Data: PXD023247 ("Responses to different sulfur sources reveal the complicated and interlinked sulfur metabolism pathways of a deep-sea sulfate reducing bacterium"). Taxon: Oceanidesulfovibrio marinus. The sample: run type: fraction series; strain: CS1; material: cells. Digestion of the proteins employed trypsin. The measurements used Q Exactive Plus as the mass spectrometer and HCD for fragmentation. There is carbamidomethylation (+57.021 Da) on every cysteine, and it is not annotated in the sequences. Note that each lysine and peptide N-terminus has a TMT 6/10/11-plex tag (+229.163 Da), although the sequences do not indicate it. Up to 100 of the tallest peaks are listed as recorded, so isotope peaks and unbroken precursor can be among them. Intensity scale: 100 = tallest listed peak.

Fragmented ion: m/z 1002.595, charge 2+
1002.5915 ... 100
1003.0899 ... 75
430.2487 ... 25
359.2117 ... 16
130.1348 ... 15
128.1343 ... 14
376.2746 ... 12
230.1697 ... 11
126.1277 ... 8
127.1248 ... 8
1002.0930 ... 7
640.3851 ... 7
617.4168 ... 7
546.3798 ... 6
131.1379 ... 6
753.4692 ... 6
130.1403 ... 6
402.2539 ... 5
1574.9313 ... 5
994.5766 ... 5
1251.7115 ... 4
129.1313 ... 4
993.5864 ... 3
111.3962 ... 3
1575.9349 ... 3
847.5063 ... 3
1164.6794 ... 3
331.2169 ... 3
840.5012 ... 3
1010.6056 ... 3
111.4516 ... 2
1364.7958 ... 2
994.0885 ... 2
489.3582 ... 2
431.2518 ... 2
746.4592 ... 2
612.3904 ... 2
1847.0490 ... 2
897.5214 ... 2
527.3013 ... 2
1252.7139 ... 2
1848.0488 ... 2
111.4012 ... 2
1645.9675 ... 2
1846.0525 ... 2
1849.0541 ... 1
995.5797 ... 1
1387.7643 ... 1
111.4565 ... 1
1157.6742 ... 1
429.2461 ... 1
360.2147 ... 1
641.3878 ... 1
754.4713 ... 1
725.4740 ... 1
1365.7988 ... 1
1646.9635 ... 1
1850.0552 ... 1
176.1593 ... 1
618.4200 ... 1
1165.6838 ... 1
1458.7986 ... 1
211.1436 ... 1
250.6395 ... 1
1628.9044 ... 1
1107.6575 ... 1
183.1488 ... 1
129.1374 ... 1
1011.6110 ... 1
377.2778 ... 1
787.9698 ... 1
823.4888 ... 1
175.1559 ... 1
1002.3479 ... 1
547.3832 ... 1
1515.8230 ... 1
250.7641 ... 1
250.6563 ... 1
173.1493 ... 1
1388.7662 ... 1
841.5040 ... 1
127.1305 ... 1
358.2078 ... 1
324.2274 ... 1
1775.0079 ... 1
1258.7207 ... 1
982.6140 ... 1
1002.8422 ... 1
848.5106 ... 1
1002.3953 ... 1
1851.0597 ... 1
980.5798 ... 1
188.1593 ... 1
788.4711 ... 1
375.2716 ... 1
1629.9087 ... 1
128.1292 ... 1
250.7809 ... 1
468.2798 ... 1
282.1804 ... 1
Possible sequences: {"EAPILSGIFTEAGLK": 0.99}
Modified residues: only the fixed ones
Molecular formula: C87[13C]8H156N18[15N]2O26
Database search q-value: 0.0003
Protein match: Glutamate synthase (DQK91_01375, A0A6P1ZLE9)
Residues the ladder does not order: none
Identified fragments: y1 = 376.2746 | y2 = 489.3582 | y3 = 546.3798 | y4 = 617.4168 | y5 = 746.4592 | y6 = 847.5063 | y7 = 994.5766 | y8 = 1107.6575 | y9 = 1164.6794 | y10 = 1251.7115 | y11 = 1364.7958 | y13 = 1574.9313 | y13^2 = 787.9698 | y14 = 1645.9675 | y14^2 = 823.4888 | b1 = 359.2117 | b2 = 430.2487 | b3 = 527.3013 | b4 = 640.3851 | b5 = 753.4692 | b6 = 840.5012 | b7 = 897.5214 | b8 = 1010.6056 | b9 = 1157.6742 | b10 = 1258.7207 | b11 = 1387.7643 | b12 = 1458.7986 | b13 = 1515.8230 | b14 = 1628.9044 | a1 = 331.2169 | a2 = 402.2539 | a4 = 612.3904 | a5 = 725.4740 | a8 = 982.6140 | prec-H2O^2 = 993.5864 | prec^2 = 1002.5915 | int. PI-CO = 183.1488 | int. PI = 211.1436 | int. API = 282.1804 | int. PIL = 324.2274 | int. PILSG = 468.2798 | tag ion = 230.1697 | reporter = 126.1277 | reporter = 127.1248 | reporter = 127.1305 | reporter = 128.1292 | reporter = 128.1343 | reporter = 129.1313 | reporter = 129.1374 | reporter = 130.1348 | reporter = 130.1403 | reporter = 131.1379 | b1 13C = 360.2147 | y1 13C = 377.2778 | b2 13C = 431.2518 | y3 13C = 547.3832 | y4 13C = 618.4200 | b4 13C = 641.3878 | b5 13C = 754.4713 | y13^2 13C = 788.4711 | b6 13C = 841.5040 | y6 13C = 848.5106 | prec-H2O^2 13C = 994.0885 | y7 13C = 995.5797 | prec^2 13C = 1003.0899 | b8 13C = 1011.6110 | y9 13C = 1165.6838 | y10 13C = 1252.7139 | y11 13C = 1365.7988 | b11 13C = 1388.7662 | y13 13C = 1575.9349 | b14 13C = 1629.9087 | y14 13C = 1646.9635